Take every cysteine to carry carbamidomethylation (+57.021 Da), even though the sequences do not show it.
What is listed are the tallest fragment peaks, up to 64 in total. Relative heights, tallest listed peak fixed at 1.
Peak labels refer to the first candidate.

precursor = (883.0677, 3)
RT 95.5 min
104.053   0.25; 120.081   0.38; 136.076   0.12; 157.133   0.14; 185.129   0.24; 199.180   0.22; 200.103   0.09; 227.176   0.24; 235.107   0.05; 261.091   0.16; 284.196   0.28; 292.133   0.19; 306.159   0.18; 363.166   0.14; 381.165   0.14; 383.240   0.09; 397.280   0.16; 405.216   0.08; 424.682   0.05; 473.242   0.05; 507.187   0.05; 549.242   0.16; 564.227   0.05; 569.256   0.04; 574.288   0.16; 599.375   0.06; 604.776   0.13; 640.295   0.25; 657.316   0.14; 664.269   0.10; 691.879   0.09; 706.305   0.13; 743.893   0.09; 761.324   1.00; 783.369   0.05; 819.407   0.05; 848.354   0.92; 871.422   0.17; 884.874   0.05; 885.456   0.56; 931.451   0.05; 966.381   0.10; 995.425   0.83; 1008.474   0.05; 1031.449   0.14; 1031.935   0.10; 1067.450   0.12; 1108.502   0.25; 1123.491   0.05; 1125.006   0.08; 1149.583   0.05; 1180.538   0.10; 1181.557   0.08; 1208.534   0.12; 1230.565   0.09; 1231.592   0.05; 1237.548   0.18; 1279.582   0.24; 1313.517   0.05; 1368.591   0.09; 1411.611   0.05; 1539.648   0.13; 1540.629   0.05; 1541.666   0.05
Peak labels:
mz,ion
104.05,imm M
120.08,imm F
136.08,imm Y
199.18,a2
227.18,b2
235.11,internal FS
261.09,internal ME
306.16,y2
381.17,y6++
424.68,y7++
473.24,b4
549.24,y4
564.23,internal PSSYE
574.29,b5
664.27,y5
761.32,y6
848.35,y7
995.43,y8
1008.47,b9
1108.50,y9
1208.53,b11
1237.55,y10
1279.58,b12
1368.59,y11
Sequence: LLMDTPSSYEAAMELFSPDQDMR
Reliability: 0.99
Modifications: none | Molecular formula: C113H175N27O40S3 | Monoisotopic mass: 2646.1652 Da | Share of listed intensity explained: 57% | Order not fixed by the main ion series: M3-D4, P6-Y9, E10-A11, Q20-D21, M22-R23

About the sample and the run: Source organism: Homo sapiens. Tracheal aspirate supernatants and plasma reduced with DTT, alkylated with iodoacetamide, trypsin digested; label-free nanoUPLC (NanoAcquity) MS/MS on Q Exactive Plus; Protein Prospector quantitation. The sample: material: tracheal aspirate; clinical group: intubated premature infant with lung injury. Protease: trypsin. Fragmentation | HCD.